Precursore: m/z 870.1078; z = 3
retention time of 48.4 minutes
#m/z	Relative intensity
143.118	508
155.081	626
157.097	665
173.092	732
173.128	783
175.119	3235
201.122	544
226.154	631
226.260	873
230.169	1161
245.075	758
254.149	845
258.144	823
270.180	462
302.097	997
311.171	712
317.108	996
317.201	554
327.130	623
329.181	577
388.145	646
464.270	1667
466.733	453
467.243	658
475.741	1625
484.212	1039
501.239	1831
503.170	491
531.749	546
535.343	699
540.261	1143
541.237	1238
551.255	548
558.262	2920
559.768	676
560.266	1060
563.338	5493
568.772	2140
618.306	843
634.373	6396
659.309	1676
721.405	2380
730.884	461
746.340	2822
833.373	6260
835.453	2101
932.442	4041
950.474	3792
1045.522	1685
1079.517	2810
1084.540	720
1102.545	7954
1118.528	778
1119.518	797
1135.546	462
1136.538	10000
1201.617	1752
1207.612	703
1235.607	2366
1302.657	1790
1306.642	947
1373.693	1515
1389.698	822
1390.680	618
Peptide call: [TMT6plex]-SFVASNDEGVATVGLVSSTGPGGDR
ID confidence: 99%
Modified residues: a TMT 6/10/11-plex tag on the N-terminus
Molecular formula: C107[13C]4H179N30[15N]O41
Precursor error: +1.4 ppm
Intensity explained: 85%
Organism: Homo sapiens
Ion assignments:
  155.081 int GP
  157.097 int GV
  173.092 int AT
  173.128 int TV-CO
  175.119 y1
  201.122 int TV
  230.169 tag ion
  245.075 int DE
  258.144 int VAS
  270.180 int VGL
  302.097 int DEG
  317.108 int SND
  317.201 b1
  327.130 int PGGD
  329.181 int GVAT
  388.145 int ASND
  464.270 b2
  484.212 y5-NH3
  501.239 y5
  535.343 a3
  541.237 y6-NH3
  558.262 y6
  563.338 b3
  634.373 b4
  659.309 y7
  721.405 b5
  746.340 y8
  833.373 y9
  835.453 b6
  932.442 y10
  950.474 b7
  1045.522 y11
  1079.517 b8
  1084.540 y12-H2O
  1102.545 y12
  1118.528 b9-H2O
  1119.518 b9-NH3
  1136.538 b9
  1201.617 y13
  1207.612 a10
  1235.607 b10
  1302.657 y14
  1306.642 b11
  1373.693 y15

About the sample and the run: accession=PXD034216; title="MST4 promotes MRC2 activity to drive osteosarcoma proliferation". Source species: Homo sapiens. Sample details: strain: SaOS-2; material: osteosarcoma cells; tmt mix: MST4 overexpression and empty vector control, three replicates each. The digest was prepared with trypsin. The peptide ions were fragmented by HCD; the mass spectrometer was Orbitrap Fusion.